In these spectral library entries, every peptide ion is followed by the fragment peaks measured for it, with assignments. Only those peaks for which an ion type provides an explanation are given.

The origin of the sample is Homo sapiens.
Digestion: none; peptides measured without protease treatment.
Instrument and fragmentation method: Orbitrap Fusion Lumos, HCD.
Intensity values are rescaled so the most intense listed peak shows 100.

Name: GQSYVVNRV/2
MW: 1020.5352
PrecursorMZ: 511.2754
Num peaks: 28
118.086 2 y1
136.076 7 imm Y
158.093 2 a2
169.061 30 b2-NH3
186.087 38 b2
223.108 7 internal SY-CO
251.103 5 internal SY
255.109 9 b3-H2O
256.093 5 b3-NH3
273.119 9 b3
274.187 2 y2
332.160 2 internal SYV-H2O
350.171 3 internal SYV
371.203 2 y3-NH3
388.230 17 y3
408.188 1 a4
409.730 2 y7-H2O²⁺
418.172 3 b4-H2O
436.184 1 b4
444.223 1 b8-NH3²⁺
469.289 1 y4-H2O
470.269 2 y4-NH3
473.759 3 y8-H2O²⁺
487.299 47 y4
586.367 48 y5
749.434 35 y6
818.453 4 y7-H2O
836.463 100 y7
Match confidence: confident, 99%

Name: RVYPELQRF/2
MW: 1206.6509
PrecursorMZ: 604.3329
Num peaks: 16
120.081 27 imm F
136.076 40 imm Y
166.087 24 y1
305.161 21 y2-NH3
322.187 12 y2
419.241 21 b3
513.279 8 b8-NH3²⁺
521.794 40 b8²⁺
563.329 25 y4
595.820 100 p-NH3²⁺
645.337 52 b5
758.423 27 b6
789.429 21 y6
886.478 17 b7
952.489 30 y7
1051.560 27 y8
Match confidence: confident, 99%

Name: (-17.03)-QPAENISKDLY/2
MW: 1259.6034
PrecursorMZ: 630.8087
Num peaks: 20
136.076 57 imm Y
181.097 9 a2
182.081 89 y1
209.091 17 b2
252.133 7 a3
315.130 14 internal AEN
331.162 15 internal SKD
444.246 13 internal ISKD
523.217 22 b5
538.290 8 y4
608.309 13 a6
625.320 33 y5
636.300 26 b6
723.334 13 b7
738.397 12 y6
948.442 18 b9-H2O
949.430 11 b9-NH3
966.453 100 b9
1052.535 10 y9
1079.533 21 b10
Match confidence: confident, 99%

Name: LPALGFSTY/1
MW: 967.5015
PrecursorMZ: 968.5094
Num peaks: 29
120.081 16 imm F
136.075 7 imm Y
182.081 5 y1
183.149 19 a2
211.144 27 b2
242.150 7 internal ALG
254.186 6 a3
265.118 6 y2-H2O
282.181 100 b3
283.128 10 y2
292.129 5 internal GFS
318.180 11 internal LGF
339.202 35 internal PALG
367.270 27 a4
370.161 5 y3
389.218 6 internal ALGF
393.178 3 internal GFST
395.265 13 b4
424.291 16 a5
452.285 17 b5
486.271 47 internal PALGF
556.236 3 y5-H2O
571.360 40 a6
573.303 9 internal PALGFS
599.357 15 b6
668.378 6 b7-H2O
686.386 8 b7
687.333 6 y6
855.423 20 y8
Match confidence: confident, 99%